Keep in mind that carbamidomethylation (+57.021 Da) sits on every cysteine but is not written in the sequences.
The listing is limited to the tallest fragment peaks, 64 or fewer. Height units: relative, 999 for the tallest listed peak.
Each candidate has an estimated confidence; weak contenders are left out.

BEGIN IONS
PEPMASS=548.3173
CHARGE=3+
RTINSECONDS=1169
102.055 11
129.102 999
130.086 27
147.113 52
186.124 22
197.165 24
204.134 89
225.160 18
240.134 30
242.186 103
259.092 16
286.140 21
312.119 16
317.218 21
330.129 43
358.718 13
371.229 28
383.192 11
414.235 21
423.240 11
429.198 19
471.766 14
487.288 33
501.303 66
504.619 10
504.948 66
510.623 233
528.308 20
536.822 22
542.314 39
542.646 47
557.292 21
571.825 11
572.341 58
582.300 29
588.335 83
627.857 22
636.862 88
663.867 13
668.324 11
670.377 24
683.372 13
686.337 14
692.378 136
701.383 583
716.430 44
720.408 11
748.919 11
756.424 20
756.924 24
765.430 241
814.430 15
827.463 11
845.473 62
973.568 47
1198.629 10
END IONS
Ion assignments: 102.055 (immonium E), 129.102 (y1-H2O+), 130.086 (y1-NH3+), 147.113 (y1+), 186.124 (y2-H2O+), 204.134 (y2+), 225.160 (b2-NH3+), 242.186 (b2+), 259.092 (internal-EE), 312.119 (internal-EEA-H2O), 317.218 (y3+), 330.129 (internal-EEA), 358.718 (y7++), 371.229 (b3+), 414.235 (y8-H2O++), 423.240 (y8++), 429.198 (internal-EEAV), 487.288 (y9++), 501.303 (y5+), 510.623 (y14+++), 528.308 (b9++), 536.822 (y10++), 542.314 (precursor-H2O+++), 542.646 (precursor-NH3+++), 571.825 (b10++), 572.341 (y11++), 588.335 (y6+), 627.857 (y12-H2O++), 636.862 (y12++), 663.867 (b12++), 670.377 (b6+), 692.378 (y13-H2O++), 701.383 (y13++), 716.430 (y7+), 720.408 (b13++), 748.919 (b14++), 756.424 (y14-H2O++), 756.924 (y14-NH3++), 765.430 (y14++), 827.463 (y8-H2O+), 845.473 (y8+), 973.568 (y9+)
Matches: {"IKEEAVKEKSPSLGK": "99%"}
Species: Homo sapiens; Precursor neutral mass: 1641.930 Da; Order not fixed by the main ion series: P11-S12

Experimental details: The sample was taken from Homo sapiens. Sample details: strain: K562; material: nuclear fraction; extract: total protein; method: nanoLC-MS/MS Q Exactive Plus, data-dependent. Proteolytic enzyme: trypsin. The method of fragmentation was HCD.